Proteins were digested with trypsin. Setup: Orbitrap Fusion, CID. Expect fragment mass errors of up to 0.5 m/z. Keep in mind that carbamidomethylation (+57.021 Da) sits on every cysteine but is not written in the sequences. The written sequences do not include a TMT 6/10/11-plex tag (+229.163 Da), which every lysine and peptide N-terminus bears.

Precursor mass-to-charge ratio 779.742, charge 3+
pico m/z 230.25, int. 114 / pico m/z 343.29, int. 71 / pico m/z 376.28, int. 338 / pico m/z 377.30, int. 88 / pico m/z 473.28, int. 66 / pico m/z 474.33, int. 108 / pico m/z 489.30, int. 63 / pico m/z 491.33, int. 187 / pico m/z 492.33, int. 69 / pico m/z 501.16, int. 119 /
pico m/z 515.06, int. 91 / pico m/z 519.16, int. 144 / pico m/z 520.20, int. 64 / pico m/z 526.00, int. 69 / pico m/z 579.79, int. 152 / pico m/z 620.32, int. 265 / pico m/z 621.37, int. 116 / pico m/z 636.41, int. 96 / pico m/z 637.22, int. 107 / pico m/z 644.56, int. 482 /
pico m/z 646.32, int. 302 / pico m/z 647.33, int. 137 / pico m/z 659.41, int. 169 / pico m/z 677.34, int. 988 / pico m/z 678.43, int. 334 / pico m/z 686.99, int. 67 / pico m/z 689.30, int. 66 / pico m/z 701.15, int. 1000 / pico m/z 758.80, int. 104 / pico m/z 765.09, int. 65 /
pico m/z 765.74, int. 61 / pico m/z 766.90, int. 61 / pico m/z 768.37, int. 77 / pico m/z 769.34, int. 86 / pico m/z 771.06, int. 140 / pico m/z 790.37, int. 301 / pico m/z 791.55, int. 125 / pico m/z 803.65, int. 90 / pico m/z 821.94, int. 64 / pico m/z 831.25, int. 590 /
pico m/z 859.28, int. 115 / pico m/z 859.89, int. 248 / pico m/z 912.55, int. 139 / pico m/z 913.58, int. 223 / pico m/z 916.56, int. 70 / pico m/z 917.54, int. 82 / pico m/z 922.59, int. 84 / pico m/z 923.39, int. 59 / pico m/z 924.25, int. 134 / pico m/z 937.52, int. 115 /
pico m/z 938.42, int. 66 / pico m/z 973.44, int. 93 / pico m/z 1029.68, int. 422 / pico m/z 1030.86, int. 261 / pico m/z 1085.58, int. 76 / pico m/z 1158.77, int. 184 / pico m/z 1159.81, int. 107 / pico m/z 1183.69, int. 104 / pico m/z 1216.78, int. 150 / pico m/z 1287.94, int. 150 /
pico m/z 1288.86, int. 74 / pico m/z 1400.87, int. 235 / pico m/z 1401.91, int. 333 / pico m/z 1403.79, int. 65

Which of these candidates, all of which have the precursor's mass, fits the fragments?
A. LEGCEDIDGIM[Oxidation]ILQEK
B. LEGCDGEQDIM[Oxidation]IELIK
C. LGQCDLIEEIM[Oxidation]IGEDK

LGQCDLIEEIM[Oxidation]IGEDK, choice C. Matched b and y fragment ions: 5 for A, 4 for B and 15 for C.

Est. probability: 99%
Peak labels: y1+ 376.28; y2+ 491.33; y3+ 620.32; y4+ 677.34; y5+ 790.37; y6+ 937.52; y7++ 526.00; y11++ 768.37; b1+ 343.29; b5+ 803.65; b6+ 916.56; b7+ 1029.68; b8+ 1158.77; b8++ 579.79; b9++ 644.56; b10+ 1400.87; b10++ 701.15; b12++ 831.25; b13++ 859.89; b14++ 924.25; y2-H2O+ 473.28; y2-NH3+ 474.33; y4-H2O+ 659.41; y10-H2O+ 1403.79; b12-H2O++ 821.94; y1+ isotope 377.30; y2+ isotope 492.33; y3+ isotope 621.37; y4+ isotope 678.43; y5+ isotope 791.55; y6+ isotope 938.42; b7+ isotope 1030.86; b8+ isotope 1159.81